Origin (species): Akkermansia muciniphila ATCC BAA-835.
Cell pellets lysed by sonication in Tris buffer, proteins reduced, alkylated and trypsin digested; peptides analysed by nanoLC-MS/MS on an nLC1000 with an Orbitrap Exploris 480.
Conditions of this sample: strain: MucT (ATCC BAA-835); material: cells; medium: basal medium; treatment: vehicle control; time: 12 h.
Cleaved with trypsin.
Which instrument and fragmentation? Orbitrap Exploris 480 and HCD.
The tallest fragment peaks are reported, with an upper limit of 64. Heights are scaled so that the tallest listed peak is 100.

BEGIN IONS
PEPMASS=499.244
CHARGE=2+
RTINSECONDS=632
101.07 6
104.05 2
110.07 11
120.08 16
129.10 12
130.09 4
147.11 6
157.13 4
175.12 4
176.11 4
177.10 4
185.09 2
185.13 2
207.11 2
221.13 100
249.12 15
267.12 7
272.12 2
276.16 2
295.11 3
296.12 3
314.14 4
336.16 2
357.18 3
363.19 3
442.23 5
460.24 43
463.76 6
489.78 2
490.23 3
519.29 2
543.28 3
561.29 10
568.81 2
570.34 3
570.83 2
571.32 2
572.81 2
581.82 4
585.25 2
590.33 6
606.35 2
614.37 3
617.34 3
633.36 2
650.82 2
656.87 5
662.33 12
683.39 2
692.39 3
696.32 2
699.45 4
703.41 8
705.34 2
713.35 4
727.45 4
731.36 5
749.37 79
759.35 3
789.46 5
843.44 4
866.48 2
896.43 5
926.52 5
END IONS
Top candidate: TFSTTPSEK - 90%
Modifications: none; Elemental formula: C43H68N10O17; Calculated mass: 996.4764 Da; Matched intensity: 68%; Backbone bonds with an ion: 8 of 8; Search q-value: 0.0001; Protein: Serine/threonine protein kinase (Amuc_0196, B2UM91); Protein positions: 486-494; Taxon: Akkermansia muciniphila; Observed mass: 996.473 Da; Residues whose order the peaks leave open: none
Assigned peaks:
147.11,y1
276.16,y2
363.19,y3
460.24,y4
561.29,y5
662.33,y6
749.37,y7
896.43,y8
249.12,b2
336.16,b3
129.10,y1-H2O
130.09,y1-NH3
442.23,y4-H2O
543.28,y5-H2O
731.36,y7-H2O
221.13,a2
185.09,internal PS
296.12,internal PSE-H2O
314.14,internal PSE
120.08,imm F